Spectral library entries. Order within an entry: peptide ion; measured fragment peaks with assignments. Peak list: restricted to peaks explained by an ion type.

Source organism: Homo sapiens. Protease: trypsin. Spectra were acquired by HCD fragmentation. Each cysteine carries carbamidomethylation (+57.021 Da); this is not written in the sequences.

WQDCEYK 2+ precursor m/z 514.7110
129.102	36	y1-18
130.086	29	y1-17
133.044	7	immonium C(cam)
136.076	35	immonium Y
147.113	26	y1
159.091	100	immonium W
298.114	5	b2-17
310.175	29	y2
387.097	16	DCE-18 internal
405.108	9	DCE internal
421.210	7	y3-18
439.223	5	y3
599.248	14	y4
714.268	19	y5
824.326	5	y6-18
825.311	41	y6-17
842.343	12	y6
Match confidence: 0.99